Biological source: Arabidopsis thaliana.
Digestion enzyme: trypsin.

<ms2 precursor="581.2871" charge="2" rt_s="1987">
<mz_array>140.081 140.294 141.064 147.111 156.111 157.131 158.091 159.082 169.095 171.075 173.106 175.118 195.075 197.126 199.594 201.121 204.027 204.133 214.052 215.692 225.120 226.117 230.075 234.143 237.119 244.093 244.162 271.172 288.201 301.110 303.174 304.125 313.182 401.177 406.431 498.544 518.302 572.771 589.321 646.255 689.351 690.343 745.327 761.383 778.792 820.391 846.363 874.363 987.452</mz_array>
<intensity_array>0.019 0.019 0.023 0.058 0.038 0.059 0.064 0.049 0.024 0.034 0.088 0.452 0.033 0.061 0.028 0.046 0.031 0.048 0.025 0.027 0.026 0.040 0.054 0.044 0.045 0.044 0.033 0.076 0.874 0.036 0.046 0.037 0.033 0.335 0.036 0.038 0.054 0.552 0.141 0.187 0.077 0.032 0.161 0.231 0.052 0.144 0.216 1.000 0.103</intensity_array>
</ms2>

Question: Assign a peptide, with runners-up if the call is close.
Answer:
1. REDNMVEIR (0.98)

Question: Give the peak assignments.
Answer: b7 = 874.363 | y2 = 288.201 | p-NH3(2+) = 572.771 | y1 = 175.118 | b3 = 401.177 | y6 = 761.383 | b5 = 646.255 | b6 = 745.327 | b8 = 987.452 | y2-NH3 = 271.172 | y1-NH3 = 158.091 | int(DN) = 230.075

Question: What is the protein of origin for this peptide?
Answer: Importin subunit alpha-1 (IMPA1, Q96321), residues 29 to 37 (shared; other genes: 7).